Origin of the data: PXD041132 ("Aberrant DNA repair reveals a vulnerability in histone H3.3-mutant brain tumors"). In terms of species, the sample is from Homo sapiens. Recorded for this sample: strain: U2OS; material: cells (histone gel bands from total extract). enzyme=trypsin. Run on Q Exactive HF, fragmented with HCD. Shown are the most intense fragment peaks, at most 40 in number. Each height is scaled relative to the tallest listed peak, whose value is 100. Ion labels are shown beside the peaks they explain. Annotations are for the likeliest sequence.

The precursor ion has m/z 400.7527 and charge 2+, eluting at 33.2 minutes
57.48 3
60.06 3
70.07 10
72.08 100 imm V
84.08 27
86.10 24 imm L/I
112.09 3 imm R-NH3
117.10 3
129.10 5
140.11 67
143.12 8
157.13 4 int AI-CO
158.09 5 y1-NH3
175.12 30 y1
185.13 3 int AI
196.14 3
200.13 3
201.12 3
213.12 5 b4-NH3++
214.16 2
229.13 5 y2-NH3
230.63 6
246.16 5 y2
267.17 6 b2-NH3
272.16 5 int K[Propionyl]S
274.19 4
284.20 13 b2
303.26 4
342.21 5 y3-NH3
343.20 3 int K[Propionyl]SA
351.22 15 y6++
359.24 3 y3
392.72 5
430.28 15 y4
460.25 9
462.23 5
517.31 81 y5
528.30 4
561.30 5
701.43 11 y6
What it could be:
  VK[Propionyl]SAIAR: 90%
Modifications: propionylation on K2; Intensity explained: 66%; Backbone bonds with an ion: 6 of 6; Taxon: Homo sapiens; Precursor neutral mass: 799.491 Da; Residues the ladder does not order: none